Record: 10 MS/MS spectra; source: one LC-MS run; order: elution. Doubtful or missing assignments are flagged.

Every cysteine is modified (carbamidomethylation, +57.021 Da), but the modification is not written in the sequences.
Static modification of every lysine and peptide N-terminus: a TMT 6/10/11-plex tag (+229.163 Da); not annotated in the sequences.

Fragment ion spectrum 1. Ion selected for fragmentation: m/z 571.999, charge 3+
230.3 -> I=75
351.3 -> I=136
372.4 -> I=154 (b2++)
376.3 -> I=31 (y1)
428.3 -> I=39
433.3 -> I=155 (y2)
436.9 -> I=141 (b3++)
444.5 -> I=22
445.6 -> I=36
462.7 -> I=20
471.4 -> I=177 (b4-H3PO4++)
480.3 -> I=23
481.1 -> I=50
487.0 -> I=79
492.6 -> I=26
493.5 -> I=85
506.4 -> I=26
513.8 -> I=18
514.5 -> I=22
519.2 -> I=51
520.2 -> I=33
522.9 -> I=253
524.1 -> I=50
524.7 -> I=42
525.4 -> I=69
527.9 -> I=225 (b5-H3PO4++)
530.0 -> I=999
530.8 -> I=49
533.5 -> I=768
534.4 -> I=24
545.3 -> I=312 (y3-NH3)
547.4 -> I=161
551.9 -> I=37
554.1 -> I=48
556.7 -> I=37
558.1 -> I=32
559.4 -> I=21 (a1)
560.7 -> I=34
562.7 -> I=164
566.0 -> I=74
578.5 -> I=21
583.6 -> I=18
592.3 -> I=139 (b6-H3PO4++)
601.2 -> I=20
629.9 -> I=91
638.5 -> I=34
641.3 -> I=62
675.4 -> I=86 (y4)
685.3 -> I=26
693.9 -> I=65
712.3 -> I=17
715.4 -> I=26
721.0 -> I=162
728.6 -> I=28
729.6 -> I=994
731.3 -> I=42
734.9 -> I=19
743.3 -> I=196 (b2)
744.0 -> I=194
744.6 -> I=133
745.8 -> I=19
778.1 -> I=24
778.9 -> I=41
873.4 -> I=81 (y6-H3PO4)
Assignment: KRES[Phospho]IEGK
Confidence: fair
Close rivals: -
Precursor neutral mass: 1712.975 Da

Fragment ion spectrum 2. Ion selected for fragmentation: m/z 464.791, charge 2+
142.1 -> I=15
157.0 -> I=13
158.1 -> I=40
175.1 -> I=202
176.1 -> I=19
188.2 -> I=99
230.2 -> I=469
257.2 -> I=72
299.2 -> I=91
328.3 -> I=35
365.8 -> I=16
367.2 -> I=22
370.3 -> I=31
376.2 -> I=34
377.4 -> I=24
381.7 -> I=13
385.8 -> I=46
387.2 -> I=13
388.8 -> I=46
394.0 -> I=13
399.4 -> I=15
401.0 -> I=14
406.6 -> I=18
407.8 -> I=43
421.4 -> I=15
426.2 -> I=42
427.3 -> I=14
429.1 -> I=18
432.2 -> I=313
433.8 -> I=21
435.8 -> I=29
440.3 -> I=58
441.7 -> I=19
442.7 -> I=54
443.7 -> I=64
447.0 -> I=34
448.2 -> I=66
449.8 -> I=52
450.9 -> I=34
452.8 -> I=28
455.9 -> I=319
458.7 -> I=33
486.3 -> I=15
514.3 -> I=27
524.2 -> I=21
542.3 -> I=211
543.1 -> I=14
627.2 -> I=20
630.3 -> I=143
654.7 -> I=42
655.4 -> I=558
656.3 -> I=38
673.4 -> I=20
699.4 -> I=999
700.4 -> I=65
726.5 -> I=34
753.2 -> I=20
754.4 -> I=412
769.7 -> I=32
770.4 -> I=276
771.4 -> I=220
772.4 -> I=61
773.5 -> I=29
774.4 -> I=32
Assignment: unassigned
Precursor neutral mass: 927.567 Da

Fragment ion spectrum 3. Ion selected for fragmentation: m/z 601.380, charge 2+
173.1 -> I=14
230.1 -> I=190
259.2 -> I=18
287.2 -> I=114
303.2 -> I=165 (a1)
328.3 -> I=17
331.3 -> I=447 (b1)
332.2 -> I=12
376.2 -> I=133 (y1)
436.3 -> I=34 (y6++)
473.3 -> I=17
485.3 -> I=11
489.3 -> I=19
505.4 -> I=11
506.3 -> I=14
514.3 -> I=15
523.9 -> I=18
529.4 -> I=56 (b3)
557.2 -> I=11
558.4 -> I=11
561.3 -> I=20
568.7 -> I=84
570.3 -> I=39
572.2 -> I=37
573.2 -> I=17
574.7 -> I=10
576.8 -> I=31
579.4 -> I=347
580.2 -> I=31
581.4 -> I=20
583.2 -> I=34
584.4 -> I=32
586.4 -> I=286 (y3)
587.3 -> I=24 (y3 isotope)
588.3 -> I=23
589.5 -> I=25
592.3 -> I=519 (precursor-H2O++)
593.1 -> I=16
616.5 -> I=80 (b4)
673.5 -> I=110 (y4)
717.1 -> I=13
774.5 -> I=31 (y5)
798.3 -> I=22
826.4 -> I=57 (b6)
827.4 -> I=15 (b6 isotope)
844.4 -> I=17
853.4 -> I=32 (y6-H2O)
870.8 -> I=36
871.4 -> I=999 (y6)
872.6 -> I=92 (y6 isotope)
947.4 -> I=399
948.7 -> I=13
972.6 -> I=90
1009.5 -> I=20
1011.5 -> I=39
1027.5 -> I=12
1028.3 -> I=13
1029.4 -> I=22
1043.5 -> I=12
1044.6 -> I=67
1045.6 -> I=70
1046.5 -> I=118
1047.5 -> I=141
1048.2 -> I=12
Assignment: TPTSPIK
Confidence: fair
Close rivals: TPTSPLK (speculative)
I/L variants: identical fragment masses.
Precursor neutral mass: 1200.745 Da

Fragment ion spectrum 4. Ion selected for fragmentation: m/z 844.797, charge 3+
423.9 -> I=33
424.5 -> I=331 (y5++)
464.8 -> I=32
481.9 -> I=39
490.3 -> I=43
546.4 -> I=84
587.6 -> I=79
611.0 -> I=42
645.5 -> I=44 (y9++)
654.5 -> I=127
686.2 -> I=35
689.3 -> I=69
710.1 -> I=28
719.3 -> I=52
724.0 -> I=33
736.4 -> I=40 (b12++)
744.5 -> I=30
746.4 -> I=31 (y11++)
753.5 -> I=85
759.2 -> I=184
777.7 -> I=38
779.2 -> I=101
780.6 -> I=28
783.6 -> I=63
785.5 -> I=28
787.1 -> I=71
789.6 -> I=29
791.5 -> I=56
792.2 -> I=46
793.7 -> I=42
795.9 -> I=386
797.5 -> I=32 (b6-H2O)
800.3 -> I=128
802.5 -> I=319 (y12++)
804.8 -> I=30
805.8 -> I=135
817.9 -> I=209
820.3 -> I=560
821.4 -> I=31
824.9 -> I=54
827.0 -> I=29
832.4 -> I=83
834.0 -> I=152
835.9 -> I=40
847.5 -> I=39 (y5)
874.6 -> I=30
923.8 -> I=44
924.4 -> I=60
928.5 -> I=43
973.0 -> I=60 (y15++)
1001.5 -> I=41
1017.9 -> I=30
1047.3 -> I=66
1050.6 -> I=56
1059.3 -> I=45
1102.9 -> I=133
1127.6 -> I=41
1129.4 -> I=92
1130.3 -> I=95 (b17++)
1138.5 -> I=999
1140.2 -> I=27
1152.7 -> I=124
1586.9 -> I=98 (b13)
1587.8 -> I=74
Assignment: TAGELNLLDSDLDVDTKVR
Confidence: fair
Close rivals: -
Precursor neutral mass: 2531.369 Da

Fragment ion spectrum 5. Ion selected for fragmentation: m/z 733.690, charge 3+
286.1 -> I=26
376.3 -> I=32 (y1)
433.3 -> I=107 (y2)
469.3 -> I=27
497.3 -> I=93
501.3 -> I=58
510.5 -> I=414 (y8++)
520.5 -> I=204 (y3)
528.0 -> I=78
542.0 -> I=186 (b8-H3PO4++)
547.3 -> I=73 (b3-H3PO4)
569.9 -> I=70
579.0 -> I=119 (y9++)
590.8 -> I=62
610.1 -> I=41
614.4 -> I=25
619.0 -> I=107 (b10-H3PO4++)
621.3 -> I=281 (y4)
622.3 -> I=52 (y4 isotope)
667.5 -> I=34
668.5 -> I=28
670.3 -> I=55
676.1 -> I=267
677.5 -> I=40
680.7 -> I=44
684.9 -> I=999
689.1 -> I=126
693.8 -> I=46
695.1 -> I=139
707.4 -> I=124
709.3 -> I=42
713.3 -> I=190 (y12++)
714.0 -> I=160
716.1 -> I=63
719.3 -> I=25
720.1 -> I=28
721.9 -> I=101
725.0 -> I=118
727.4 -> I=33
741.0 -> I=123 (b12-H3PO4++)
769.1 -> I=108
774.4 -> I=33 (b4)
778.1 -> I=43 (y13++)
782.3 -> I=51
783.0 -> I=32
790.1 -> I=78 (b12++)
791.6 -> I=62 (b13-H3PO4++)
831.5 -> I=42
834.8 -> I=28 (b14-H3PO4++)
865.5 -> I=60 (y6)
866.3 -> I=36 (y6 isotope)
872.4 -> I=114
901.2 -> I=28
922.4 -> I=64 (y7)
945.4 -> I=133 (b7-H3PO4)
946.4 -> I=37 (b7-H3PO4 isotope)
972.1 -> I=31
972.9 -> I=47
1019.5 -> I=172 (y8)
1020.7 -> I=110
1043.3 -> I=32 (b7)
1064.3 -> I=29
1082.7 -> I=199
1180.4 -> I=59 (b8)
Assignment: TFS[Phospho]EPGDHPGMLTSGK
Confidence: tentative
Close rivals: T[Phospho]FSEPGDHPGMLTSGK (speculative)
Same sequence; the site is what is uncertain.
Precursor neutral mass: 2198.048 Da

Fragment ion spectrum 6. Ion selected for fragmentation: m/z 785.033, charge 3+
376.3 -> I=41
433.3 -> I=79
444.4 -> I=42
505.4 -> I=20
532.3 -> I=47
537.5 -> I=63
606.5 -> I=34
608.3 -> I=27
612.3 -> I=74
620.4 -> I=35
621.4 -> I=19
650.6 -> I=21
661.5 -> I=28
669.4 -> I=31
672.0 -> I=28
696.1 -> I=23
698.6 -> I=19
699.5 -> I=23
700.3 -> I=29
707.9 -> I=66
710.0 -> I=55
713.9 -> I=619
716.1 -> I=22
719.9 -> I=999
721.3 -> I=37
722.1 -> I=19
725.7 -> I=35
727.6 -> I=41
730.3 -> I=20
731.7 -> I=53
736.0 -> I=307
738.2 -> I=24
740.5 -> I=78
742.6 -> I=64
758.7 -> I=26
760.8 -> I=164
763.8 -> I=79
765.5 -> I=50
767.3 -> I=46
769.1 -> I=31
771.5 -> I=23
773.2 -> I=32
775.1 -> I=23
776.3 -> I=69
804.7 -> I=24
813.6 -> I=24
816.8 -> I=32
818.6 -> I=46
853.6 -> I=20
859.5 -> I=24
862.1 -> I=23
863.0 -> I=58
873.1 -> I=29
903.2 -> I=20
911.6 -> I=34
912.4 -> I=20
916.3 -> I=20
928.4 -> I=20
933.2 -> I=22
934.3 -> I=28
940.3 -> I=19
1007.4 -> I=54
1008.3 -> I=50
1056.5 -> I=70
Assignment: no reliable match
Precursor neutral mass: 2352.077 Da

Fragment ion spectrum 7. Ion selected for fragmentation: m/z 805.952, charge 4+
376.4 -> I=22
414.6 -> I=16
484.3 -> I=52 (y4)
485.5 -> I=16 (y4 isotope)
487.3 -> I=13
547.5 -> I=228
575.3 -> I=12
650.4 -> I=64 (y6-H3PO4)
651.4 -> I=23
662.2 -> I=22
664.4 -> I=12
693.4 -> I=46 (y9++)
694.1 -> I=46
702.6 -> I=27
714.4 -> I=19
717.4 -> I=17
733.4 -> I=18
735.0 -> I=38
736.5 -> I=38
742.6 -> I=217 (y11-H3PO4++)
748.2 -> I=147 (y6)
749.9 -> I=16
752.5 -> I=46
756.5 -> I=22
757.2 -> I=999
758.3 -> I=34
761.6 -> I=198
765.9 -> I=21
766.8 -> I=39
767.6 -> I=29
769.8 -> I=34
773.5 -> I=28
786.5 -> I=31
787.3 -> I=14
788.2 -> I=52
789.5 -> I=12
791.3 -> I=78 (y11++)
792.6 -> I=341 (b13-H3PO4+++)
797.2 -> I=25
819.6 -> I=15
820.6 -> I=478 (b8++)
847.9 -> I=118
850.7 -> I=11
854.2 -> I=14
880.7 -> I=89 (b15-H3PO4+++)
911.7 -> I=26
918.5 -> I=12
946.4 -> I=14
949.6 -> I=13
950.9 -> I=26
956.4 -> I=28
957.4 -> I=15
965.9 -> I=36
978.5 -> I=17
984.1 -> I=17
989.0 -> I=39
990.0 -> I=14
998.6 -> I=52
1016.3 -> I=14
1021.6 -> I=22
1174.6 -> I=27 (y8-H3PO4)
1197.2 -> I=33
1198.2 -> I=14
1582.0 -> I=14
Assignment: QEEKPKPDPVLKS[Phospho]PS[Phospho]PVLR
Confidence: firm
Close rivals: -
Backbone bonds with an ion: 4 of 18 | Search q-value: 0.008 | Precursor neutral mass: 3219.779 Da | Stretches of unproven order: Q1-D8, P9-V10, L11-S13, P14-S15, P16-R19

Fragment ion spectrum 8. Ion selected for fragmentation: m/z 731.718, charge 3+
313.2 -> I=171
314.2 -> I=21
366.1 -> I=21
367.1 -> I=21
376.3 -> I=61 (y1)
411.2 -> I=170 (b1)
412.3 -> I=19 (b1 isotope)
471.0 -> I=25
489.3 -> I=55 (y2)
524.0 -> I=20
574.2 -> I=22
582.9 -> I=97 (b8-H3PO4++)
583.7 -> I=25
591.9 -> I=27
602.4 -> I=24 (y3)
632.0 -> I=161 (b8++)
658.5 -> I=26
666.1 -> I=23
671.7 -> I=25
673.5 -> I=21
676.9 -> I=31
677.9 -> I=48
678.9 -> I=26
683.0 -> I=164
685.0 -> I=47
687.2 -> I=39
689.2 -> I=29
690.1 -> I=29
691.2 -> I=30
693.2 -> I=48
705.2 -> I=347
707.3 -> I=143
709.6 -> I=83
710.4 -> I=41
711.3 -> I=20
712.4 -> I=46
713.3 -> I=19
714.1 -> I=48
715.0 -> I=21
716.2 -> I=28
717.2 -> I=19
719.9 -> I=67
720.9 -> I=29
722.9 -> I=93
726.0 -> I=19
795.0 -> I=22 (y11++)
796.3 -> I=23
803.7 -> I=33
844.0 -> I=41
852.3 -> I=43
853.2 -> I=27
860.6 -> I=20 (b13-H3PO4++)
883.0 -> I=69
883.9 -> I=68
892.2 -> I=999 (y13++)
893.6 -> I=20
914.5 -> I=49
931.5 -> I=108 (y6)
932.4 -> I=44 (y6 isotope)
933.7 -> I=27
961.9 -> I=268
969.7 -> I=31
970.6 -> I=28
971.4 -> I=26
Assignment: T[Phospho]PPRWAEDQNSLLK
Confidence: good
Close rivals: -
Backbone bonds with an ion: 6 of 13 | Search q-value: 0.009 | Precursor neutral mass: 2192.132 Da | Stretches of unproven order: R4-D8, Q9-S11

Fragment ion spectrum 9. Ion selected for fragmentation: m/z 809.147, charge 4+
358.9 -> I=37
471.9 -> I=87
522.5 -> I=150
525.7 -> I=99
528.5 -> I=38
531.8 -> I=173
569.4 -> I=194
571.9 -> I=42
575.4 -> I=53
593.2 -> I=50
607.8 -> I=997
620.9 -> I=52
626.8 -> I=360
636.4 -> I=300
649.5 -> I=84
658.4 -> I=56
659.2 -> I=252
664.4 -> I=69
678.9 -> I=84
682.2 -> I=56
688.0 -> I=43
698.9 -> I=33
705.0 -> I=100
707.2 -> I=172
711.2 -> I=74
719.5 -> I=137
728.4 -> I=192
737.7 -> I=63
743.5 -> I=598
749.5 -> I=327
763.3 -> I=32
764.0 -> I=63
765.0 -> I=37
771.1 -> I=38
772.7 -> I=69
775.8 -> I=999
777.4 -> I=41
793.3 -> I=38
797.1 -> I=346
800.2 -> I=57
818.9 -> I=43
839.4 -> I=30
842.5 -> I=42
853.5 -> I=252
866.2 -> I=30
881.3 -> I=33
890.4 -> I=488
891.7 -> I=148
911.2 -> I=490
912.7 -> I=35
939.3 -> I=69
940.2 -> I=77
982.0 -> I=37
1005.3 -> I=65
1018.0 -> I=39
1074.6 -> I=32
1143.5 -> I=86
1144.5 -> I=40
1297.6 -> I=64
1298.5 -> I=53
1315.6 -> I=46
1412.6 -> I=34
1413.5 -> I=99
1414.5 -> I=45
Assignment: unidentified
Precursor neutral mass: 3232.559 Da

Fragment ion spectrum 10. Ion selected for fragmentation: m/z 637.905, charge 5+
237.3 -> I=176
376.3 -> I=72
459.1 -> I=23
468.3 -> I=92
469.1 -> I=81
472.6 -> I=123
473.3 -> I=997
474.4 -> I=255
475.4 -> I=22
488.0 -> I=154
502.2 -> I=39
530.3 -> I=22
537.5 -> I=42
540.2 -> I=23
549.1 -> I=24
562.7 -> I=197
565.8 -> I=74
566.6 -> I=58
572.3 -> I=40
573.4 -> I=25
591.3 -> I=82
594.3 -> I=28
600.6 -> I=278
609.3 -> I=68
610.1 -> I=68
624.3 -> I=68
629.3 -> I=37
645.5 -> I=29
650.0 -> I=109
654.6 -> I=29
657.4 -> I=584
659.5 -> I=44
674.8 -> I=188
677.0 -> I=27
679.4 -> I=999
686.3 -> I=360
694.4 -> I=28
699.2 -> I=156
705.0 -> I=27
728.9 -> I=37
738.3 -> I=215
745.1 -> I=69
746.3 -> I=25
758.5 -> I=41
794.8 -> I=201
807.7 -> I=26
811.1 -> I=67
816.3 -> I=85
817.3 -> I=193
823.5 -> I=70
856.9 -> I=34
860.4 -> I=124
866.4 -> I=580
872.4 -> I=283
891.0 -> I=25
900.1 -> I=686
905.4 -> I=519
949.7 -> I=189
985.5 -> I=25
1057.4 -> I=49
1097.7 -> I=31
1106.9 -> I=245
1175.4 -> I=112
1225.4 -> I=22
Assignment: not identified
Precursor neutral mass: 3184.489 Da

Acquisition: The sample under study is from Homo sapiens. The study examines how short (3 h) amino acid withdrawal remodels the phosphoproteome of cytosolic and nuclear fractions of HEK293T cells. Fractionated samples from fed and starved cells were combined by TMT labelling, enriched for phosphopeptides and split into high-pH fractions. Experimental condition: strain: HEK293T; material: cells; extract: phosphopeptide enrichment (Fe-NTA); fraction: 6. For digestion, trypsin was used. Spectra were recorded on Orbitrap Fusion Lumos using CID fragmentation. Low-resolution MS/MS; allow 0.5 m/z on fragment masses.